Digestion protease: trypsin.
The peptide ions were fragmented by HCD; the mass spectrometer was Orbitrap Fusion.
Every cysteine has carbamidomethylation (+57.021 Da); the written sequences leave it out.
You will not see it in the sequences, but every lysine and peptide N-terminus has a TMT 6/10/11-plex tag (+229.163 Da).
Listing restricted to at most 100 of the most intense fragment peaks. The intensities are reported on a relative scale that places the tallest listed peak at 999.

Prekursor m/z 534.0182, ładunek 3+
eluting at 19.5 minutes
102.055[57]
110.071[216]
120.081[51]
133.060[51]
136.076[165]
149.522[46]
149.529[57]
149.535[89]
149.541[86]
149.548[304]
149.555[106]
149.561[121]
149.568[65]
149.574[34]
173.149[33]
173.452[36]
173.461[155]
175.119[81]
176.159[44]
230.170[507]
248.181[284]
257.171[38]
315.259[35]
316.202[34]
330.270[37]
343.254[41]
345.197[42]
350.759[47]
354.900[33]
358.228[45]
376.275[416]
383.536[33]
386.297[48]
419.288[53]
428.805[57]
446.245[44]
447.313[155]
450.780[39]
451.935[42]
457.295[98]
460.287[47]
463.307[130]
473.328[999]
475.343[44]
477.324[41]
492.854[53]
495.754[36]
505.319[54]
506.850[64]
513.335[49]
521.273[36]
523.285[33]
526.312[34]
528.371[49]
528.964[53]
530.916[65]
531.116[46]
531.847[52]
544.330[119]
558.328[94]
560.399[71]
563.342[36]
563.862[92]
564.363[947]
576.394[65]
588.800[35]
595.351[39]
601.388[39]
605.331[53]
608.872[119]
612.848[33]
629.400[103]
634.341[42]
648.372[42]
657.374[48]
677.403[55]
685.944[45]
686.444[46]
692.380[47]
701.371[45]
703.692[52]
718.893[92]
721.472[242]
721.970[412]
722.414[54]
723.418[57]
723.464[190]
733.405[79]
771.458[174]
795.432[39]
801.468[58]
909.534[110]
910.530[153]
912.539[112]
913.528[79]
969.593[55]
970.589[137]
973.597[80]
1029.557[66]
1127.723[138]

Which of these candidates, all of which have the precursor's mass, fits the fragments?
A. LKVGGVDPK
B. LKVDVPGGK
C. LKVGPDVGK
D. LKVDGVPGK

Candidate A, LKVGGVDPK.

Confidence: confident
Peak labels:
230.170	tag ion
315.259	a(1)
343.254	b(1)
350.759	b(2)++
376.275	y(1)
428.805	b(4)++
473.328	y(2)
506.850	b(6)++
564.363	b(7)++
629.400	y(8)++
801.468	y(6)
1127.723	b(7)